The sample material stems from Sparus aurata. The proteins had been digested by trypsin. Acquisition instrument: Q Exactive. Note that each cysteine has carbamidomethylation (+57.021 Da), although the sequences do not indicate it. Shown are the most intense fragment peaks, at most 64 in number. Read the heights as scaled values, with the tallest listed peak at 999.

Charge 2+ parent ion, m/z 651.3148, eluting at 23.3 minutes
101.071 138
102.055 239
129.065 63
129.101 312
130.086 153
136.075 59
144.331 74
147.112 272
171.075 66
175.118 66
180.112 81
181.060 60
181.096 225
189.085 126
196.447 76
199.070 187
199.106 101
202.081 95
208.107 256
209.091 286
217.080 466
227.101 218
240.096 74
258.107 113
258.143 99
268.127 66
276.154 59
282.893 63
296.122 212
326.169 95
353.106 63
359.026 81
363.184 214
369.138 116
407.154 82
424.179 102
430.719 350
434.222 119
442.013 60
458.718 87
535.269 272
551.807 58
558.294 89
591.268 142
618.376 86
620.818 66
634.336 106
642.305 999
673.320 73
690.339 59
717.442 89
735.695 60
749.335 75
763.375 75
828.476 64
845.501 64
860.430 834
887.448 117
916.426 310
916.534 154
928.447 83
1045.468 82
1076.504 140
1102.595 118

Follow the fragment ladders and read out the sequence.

The precursor is at m/z 651.3148, its charge is 2+, and its neutral mass is 1300.615 Da.

Series: y; read from: C-terminus; start: water plus a proton (19.018):
y1 147.112: +128.094 = K
y2 276.154: +129.042 = E
y3 363.184: +87.030 = S
y4 434.222: +71.038 = A
y5 535.269: +101.047 = T
y6 634.336: +99.067 = V
y7 763.375: +129.039 = E
y8 860.430: +97.055 = P
y10 1076.504: +216.074 = a gap consistent with D + T, or E + S
Last y ion to whole peptide (MH+): 225.12 = a gap consistent with P + Q

Partial sequence: [225.12][216.074]PEVTASEK.

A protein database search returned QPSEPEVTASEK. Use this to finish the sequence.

225.12 = QP (calculated 225.111)
216.074 = SE (calculated 216.075)
The peptide's calculated mass is 1300.615 Da.

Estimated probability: 0.99
Interpreted peaks: a1 (101.071) | immonium E (102.055) | y1-H2O (129.101) | y1-NH3 (130.086) | y1 (147.112) | int(SE-CO) (189.085) | int(SE-H2O) (199.070) | int(EP-CO) (199.106) | b2-H2O (208.107) | b2-NH3 (209.091) | int(SE) (217.080) | int(EP) (227.101) | y2-H2O (258.143) | y2 (276.154) | b3-NH3 (296.122) | int(PEV) (326.169) | y3 (363.184) | b4-H2O (424.179) | y8++ (430.719) | y4 (434.222) | y5 (535.269) | y6 (634.336) | precursor-H2O++ (642.305) | b7-H2O (749.335) | y7 (763.375) | y8 (860.430) | y10 (1076.504)